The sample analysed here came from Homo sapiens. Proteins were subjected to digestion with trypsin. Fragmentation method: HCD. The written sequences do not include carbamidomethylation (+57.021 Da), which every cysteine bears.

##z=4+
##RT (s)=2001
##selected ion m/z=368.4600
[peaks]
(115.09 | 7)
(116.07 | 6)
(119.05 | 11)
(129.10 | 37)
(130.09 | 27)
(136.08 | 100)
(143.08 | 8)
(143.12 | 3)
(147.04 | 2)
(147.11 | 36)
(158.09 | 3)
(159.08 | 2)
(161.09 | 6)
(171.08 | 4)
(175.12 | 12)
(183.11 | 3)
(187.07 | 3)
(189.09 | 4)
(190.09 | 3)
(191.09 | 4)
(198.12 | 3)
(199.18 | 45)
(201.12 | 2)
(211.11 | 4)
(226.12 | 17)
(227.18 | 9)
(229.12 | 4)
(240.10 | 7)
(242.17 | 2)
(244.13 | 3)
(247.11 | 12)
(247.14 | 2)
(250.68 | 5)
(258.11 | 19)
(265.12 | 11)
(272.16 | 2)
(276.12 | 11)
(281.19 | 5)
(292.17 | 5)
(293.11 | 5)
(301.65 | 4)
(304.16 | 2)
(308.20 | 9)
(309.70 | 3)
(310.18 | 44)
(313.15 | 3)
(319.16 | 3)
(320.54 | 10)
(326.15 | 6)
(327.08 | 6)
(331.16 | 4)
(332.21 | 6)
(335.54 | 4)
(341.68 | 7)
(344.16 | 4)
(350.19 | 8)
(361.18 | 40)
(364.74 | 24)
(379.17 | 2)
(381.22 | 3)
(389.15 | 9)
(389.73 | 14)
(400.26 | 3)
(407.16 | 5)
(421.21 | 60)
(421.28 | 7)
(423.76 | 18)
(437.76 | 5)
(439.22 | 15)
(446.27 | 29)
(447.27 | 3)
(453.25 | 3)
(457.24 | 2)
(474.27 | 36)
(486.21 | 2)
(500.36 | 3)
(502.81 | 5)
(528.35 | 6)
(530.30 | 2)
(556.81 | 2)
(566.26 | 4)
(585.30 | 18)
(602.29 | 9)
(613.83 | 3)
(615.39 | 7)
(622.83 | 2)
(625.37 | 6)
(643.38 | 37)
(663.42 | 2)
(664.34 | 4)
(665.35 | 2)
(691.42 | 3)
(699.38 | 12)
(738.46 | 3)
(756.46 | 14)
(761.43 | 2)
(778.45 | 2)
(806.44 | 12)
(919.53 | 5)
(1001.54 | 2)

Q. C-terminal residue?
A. Residue: lysine (K).

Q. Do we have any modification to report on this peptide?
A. No, none to report.

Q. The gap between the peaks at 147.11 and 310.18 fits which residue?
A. The residue matching the gap of 163.07 is tyrosine (Y), residue mass 163.06.

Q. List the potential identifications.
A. LLDKKTGLYEYK (prob. 99%)

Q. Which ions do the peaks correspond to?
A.
- y1, 147.11
- y2, 310.18
- y3, 439.22
- y4²⁺, 301.65
- y10²⁺, 622.83
- y11³⁺, 453.25
- b2, 227.18
- b7, 756.46
- y1-H2O, 129.10
- y1-NH3, 130.09
- y2-H2O, 292.17
- y3-H2O, 421.21
- y3-H2O²⁺, 211.11
- y10-H2O²⁺, 613.83
- a2, 199.18
- int(TGL), 272.16
- int(KTGL), 400.26
- Y immonium, 136.08